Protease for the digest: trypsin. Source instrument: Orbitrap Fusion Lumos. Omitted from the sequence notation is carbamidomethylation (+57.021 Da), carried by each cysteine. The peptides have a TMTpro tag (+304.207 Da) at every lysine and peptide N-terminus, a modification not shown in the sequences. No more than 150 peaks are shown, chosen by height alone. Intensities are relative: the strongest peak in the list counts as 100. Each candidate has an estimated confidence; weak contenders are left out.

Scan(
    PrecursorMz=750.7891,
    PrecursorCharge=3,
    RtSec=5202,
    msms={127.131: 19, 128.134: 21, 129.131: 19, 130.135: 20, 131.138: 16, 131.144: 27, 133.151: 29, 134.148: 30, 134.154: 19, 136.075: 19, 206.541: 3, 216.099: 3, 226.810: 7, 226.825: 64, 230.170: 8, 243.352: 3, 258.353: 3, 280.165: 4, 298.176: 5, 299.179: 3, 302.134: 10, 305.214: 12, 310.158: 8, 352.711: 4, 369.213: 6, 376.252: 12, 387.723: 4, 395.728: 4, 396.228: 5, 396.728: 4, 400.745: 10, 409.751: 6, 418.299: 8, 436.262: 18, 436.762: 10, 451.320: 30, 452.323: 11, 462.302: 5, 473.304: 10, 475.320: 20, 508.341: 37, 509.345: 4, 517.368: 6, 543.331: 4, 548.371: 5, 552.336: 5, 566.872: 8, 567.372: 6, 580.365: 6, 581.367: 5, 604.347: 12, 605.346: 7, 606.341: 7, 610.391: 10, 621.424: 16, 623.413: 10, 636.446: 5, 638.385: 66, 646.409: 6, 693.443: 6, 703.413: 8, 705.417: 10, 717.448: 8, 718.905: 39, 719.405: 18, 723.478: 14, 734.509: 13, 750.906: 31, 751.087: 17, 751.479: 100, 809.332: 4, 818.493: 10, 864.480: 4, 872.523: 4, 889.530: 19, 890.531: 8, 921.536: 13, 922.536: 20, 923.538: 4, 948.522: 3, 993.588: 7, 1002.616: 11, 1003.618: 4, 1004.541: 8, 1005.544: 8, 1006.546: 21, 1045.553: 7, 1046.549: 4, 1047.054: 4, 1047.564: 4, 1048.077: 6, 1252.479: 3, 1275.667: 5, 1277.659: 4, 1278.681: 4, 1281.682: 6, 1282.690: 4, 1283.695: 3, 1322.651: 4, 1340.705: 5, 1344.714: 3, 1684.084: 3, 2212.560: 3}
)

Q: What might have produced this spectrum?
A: IVEATALTDGQILIGK, secure

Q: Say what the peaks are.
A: 127.131 is reporter; 128.134 is reporter; 129.131 is reporter; 130.135 is reporter; 131.138 is reporter; 131.144 is reporter; 133.151 is reporter; 134.148 is reporter; 134.154 is reporter; 302.134 is int EAT; 305.214 is tag ion; 418.299 is b1; 451.320 is y1; 452.323 is y1 13C; 508.341 is y2; 509.345 is y2 13C; 517.368 is b2; 621.424 is y3; 646.409 is b3; 717.448 is b4; 734.509 is y4; 818.493 is b5; 889.530 is b6; 890.531 is b6 13C; 1002.616 is b7; 1003.618 is b7 13C

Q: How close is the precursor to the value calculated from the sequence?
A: The error is -1.6 ppm, given a calculated m/z of 750.7903.